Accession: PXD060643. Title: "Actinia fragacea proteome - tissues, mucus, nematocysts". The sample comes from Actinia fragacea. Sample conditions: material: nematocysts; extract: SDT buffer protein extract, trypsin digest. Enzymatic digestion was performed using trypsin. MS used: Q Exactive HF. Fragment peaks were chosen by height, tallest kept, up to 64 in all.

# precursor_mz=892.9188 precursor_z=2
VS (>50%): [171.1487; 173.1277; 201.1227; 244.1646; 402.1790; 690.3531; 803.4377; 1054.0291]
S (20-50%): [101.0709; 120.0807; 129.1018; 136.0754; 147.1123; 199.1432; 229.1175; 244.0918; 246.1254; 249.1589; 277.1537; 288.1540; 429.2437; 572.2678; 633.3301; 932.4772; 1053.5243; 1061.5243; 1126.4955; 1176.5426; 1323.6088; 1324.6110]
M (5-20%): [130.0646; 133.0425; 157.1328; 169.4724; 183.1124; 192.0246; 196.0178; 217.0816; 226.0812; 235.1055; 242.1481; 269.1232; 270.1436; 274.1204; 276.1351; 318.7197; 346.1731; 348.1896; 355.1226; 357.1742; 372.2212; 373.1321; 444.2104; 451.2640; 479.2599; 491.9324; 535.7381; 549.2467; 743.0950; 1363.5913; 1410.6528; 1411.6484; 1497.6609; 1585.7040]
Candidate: SLSSSFDEELGGFGGAPK
Probability correct: 0.99
Mods: none | Elemental formula: C78H117N19O29 | Precursor mass error: -1.9 ppm | Share of listed intensity explained: 49% | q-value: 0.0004 | Neutral mass: 1783.823 Da
Assignments:
a(2)	173.1277
y(8)	690.3531
b(2)	201.1227
y(2)	244.1646
y(9)	803.4377
y(12)	1176.5426
y(13) iso1	1324.6110
y(5)	429.2437
y(13)	1323.6088
y(1)-H2O	129.1018
y(10)	932.4772
y(11)	1061.5243
b(3)	288.1540
y(1)	147.1123
imm F	120.0807
y(7)	633.3301
y(14) iso1	1411.6484
b(3)-H2O	270.1436
y(14)	1410.6528
b(2)-H2O	183.1124
y(15)	1497.6609
b(5)-H2O	444.2104
b(4)-H2O	357.1742
internal-SF	235.1055
y(4)	372.2212